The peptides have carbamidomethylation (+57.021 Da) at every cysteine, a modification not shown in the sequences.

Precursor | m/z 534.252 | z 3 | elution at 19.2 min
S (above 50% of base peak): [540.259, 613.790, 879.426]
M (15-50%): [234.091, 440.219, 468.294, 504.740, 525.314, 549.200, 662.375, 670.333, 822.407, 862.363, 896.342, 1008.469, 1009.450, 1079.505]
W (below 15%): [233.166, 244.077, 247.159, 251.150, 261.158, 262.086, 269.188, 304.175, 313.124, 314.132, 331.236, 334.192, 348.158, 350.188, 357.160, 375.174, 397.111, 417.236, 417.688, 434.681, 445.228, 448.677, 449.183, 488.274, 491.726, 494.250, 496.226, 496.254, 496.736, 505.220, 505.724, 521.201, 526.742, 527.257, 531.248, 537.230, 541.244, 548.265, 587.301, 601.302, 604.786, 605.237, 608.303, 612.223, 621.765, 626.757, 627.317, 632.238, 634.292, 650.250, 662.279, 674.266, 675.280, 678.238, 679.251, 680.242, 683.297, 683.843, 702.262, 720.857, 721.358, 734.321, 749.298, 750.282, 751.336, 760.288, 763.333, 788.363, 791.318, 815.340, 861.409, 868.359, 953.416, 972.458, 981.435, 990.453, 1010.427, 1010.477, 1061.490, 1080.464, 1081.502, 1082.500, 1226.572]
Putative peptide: CTIFAEGCHGHLAK
Reliability: 99%
Molecular formula: C68H105N21O20S2
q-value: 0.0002
Measured neutral mass: 1599.734 Da
Residues whose order the peaks leave open: L12-K14
Interpreted peaks:
233.166,IF-CO internal
234.091,a2
244.077,b2-H2O
251.150,HL internal
261.158,IF internal
262.086,b2
331.236,y3
348.158,FAE internal
357.160,b3-H2O
375.174,b3
440.219,y8++
445.228,HGHL internal
468.294,y4
496.226,y9-NH3++
504.740,y9++
525.314,y5
531.248,y10-H2O++
540.259,y10++
604.786,y11-H2O++
613.790,y11++
626.757,b11-H2O++
662.375,y6
670.333,y12++
683.297,b12-H2O++
720.857,y13++
721.358,y13++ M+1
822.407,y7
879.426,y8
990.453,y9-H2O
1008.469,y9
1061.490,y10-H2O
1079.505,y10
1226.572,y11

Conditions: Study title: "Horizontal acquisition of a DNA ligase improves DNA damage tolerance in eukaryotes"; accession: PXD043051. The sample originates from Adineta vaga. The sample: material: whole animal soluble protein extract. Digestion: trypsin. Spectra from timsTOF Pro.